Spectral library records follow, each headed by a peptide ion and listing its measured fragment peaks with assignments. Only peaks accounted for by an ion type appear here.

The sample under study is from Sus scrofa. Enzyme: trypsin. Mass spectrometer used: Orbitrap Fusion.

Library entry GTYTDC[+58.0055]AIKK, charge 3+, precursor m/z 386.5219
129.102 (313) [y1-H2O+]
130.086 (93) [y1-NH3+]
131.081 (296) [a2+]
136.075 (1000) [immonium Y]
141.066 (47) [b2-H2O+]
147.113 (123) [y1+]
159.076 (117) [b2+]
217.082 (74) [internal TD]
233.059 (42) [internal C[+58.0055]A]
237.123 (302) [internal TY-CO]
242.186 (61) [internal IK]
257.197 (53) [y2-H2O+]
265.118 (68) [internal TY]
275.208 (237) [y2+]
310.676 (61) [y5++]
348.086 (98) [internal DC[+58.0055]A]
368.189 (61) [y6++]
388.292 (90) [y3+]
409.708 (45) [y7-H2O++]
418.713 (166) [y7++]
449.134 (70) [internal TDC[+58.0055]A]
459.329 (97) [y4+]
500.245 (67) [y8++]
520.204 (48) [b5-H2O+]
620.343 (236) [y5+]
735.369 (303) [y6+]
836.416 (239) [y7+]
Probability: 0.99

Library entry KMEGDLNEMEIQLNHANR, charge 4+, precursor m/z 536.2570
418.217 (558) [y7-NH3++]
483.270 (732) [y8++]
497.262 (357) [y4+]
538.790 (519) [y9-H2O++]
539.289 (557) [y9-H2O++ 13C]
547.794 (1000) [y9++]
561.238 (859) [b5+]
611.306 (643) [y5+]
613.313 (680) [y10++]
674.322 (469) [b6+]
724.391 (756) [y6+]
852.447 (390) [y7+]
917.412 (397) [b8+]
Probability: 0.99

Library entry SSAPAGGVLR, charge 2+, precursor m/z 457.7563
175.119 (238) [y1+]
271.177 (65) [y2-NH3+]
285.155 (39) [internal AGGV]
288.203 (181) [y2+]
343.162 (126) [b4+]
387.272 (161) [y3+]
449.247 (39) [precursor-NH3++]
484.287 (81) [y5-NH3+]
501.314 (864) [y5+]
572.351 (1000) [y6+]
Probability: 0.99